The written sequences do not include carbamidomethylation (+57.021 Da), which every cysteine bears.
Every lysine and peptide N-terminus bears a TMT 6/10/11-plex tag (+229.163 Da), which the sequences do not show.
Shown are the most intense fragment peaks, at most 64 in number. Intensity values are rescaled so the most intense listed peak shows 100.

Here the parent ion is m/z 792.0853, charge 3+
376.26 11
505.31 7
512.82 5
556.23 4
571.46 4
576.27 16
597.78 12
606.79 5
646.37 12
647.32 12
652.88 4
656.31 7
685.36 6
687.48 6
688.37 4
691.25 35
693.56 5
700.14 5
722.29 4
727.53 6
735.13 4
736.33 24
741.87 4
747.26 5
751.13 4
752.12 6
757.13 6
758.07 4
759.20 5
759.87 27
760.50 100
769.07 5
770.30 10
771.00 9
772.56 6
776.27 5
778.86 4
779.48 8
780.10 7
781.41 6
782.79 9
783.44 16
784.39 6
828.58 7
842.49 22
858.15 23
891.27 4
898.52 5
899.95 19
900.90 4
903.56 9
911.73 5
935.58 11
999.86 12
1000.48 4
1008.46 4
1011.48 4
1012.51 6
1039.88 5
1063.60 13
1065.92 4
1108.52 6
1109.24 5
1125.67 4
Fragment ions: y1 = 376.26, y2 = 505.31, y3 = 576.27, y4 = 691.25, y6 = 903.56, y7 = 1063.60, b4 = 685.36, b7²⁺ = 512.82, b9²⁺ = 606.79, b10²⁺ = 656.31, b11²⁺ = 736.33, b13²⁺ = 842.49, b14²⁺ = 899.95, b15²⁺ = 935.58, b16²⁺ = 999.86, b9-H2O²⁺ = 597.78, b10-H2O²⁺ = 647.32
Peptide call: VAWVSHDSTVCLVDAEK (prob. 99%)
Modifications: only the fixed ones | Molecular formula: C99[13C]8H170N24[15N]2O32S | Theoretical neutral mass: 2373.2404 Da | Precursor mass error: -2.7 ppm | Share of listed intensity explained: 36% | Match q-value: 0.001 | Species: Rattus norvegicus | Measured neutral mass: 2373.234 Da | Stretches of unproven order: V1-V4, S5-D7, S8-T9, L12-V13

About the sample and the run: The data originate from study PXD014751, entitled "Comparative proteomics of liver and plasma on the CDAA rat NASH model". Source organism: Rattus norvegicus. Conditions of this sample: strain: Han Wistar (RjHan:WI); time: 12 weeks on diet; diet: CDAA and CSAA animals mixed in one TMT plex. The sample was digested using trypsin. Spectra were acquired by CID fragmentation; the instrument was Orbitrap Fusion Lumos. Fragment tolerance: 0.5 m/z.